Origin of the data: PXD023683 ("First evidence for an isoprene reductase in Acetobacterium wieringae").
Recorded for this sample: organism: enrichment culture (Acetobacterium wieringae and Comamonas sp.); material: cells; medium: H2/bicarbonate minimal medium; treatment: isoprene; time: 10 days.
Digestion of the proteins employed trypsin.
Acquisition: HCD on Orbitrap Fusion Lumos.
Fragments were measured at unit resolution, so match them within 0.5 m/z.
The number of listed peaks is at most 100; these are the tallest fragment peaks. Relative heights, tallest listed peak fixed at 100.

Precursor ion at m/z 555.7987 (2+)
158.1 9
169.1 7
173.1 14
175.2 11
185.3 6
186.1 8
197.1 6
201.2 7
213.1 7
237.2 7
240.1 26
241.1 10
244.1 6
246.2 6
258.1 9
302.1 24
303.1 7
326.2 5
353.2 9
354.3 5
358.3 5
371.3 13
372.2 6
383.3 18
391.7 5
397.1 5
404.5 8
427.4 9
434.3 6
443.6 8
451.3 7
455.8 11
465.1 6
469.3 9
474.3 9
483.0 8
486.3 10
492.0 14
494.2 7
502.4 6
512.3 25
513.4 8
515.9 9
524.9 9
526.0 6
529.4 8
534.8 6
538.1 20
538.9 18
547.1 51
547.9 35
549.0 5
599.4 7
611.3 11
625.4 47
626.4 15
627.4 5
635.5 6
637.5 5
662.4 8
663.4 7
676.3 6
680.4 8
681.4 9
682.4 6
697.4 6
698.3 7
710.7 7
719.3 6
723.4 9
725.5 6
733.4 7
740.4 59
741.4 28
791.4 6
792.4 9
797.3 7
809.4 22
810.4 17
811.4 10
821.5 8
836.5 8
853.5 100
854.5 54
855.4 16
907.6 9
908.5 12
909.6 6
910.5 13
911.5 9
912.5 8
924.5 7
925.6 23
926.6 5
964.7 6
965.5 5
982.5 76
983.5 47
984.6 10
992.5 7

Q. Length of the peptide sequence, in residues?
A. 9 residues long.

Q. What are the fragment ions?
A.
* 175.2 = y1 +R
* 246.2 = y2 +A
* 383.3 = y3 +H
* 512.3 = y4 +E
* 625.4 = y5 +I
* 740.4 = y6 +D
* 853.5 = y7 +I
* 427.4 = y7++
* 982.5 = y8 +E
* 492.0 = y8++
* 258.1 = b2 +KE
* 371.3 = b3 +I
* 486.3 = b4 +D
* 599.4 = b5 +I
* 723.4 = y6-NH3
* 836.5 = y7-NH3
* 240.1 = b2-H2O
* 353.2 = b3-H2O
* 908.5 = a8
* 547.1 = prec-H2O++
* 513.4 = y4 isotope
* 626.4 = y5 isotope
* 741.4 = y6 isotope
* 854.5 = y7 isotope
* 983.5 = y8 isotope

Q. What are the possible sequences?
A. KEIDIEHAR
Posterior probability: 99%
Not ruled out: none

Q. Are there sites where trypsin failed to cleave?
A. After K1; 1 in total.

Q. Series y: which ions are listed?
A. y1, y2, y3, y4, y5, y6, y7 and y8.

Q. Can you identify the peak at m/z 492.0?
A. m/z 492.0 = y8++; the last 8 residues (EIDIEHAR), charge 2+.

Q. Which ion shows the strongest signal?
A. m/z 853.5 is identified as y7, representing the last 7 residues (IDIEHAR), charge 1+.